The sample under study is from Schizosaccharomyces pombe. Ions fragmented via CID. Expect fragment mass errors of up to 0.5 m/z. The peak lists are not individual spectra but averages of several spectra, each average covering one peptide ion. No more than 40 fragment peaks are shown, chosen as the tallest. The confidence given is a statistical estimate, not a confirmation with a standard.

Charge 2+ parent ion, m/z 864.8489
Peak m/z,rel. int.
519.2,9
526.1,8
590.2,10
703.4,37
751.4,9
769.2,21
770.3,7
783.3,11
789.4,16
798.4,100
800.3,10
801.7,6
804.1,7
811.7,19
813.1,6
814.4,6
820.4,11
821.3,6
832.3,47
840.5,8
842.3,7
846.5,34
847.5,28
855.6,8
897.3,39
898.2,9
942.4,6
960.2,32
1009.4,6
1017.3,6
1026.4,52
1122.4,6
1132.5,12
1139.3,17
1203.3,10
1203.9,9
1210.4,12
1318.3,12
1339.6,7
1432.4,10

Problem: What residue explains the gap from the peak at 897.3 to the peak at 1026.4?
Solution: The difference is 129.1, which corresponds to glutamate (E), residue mass 129.0.

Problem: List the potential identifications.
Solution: LM(ox)EEALEQGDADNYD
Conf.: near certain, 99%

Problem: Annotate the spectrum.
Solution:
| m/z | ion |
|---|---|
| 519.2 | b4+ |
| 526.1 | y4+ |
| 590.2 | b5+ |
| 703.4 | b6+ |
| 769.2 | y7+ |
| 770.3 | y7+ isotope |
| 814.4 | b7-H2O+ |
| 832.3 | b7+ |
| 855.6 | precursor-H2O++ |
| 897.3 | y8+ |
| 898.2 | y8+ isotope |
| 942.4 | b8-H2O+ |
| 960.2 | b8+ |
| 1009.4 | y9-NH3+ |
| 1017.3 | b9+ |
| 1026.4 | y9+ |
| 1122.4 | y10-NH3+ |
| 1132.5 | b10+ |
| 1139.3 | y10+ |
| 1203.3 | b11+ |
| 1210.4 | y11+ |
| 1318.3 | b12+ |
| 1339.6 | y12+ |
| 1432.4 | b13+ |

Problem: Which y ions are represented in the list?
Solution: y4, y7, y8, y9, y10, y11 and y12.

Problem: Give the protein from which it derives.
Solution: dTTP/UTP pyrophosphatase (SPAC3G6.03c, O14141), residues 227 to 241.

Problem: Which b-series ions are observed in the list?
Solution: b4, b5, b6, b7, b8, b9, b10, b11, b12 and b13.